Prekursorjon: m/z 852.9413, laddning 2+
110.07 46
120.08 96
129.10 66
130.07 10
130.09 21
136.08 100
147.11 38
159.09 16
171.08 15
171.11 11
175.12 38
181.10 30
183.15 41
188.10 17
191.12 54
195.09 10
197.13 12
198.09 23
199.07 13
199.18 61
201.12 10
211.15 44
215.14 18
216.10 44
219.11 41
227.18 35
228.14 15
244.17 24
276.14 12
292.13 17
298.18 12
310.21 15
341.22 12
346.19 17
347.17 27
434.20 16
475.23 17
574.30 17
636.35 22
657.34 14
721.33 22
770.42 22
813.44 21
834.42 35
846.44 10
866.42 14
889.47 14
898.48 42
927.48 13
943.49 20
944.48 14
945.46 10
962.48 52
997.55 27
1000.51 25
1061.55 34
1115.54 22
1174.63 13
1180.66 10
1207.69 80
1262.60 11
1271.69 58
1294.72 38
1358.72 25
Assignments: 175.12 (y(1) +R), 346.19 (y(3) +NG), 475.23 (y(4) +E), 574.30 (y(5) +V), 721.33 (y(6) +M(+15.99)), 834.42 (y(7) +L), 962.48 (y(8) +Q), 1061.55 (y(9) +V), 1174.63 (y(10) +L), 1271.69 (y(11) +P), 636.35 (y(11)++), 1358.72 (y(12) +S), 219.11 (b(2) +AF), 347.17 (b(3) +Q), 434.20 (b(4) +S), 657.34 (y(6)-CH4SO), 770.42 (y(7)-CH4SO), 898.48 (y(8)-CH4SO), 997.55 (y(9)-CH4SO), 1207.69 (y(11)-CH4SO), 1294.72 (y(12)-CH4SO), 191.12 (a(2)), 298.18 (internal-SPL), 310.21 (internal-PLV), 341.22 (internal-LVQ), 120.08 (immonium F)
Likeliest peptide: AFQSPLVQLM(+15.99)VENGR (99%)
Elemental formula: C74H121N21O23S; Precursor error: +0.9 ppm; Bond coverage: 12 of 14; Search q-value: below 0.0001; Neutral mass: 1703.868 Da; Stretches of unproven order: A1-F2, N13-G14

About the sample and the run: Digest: trypsin. Fragmentation was done with HCD.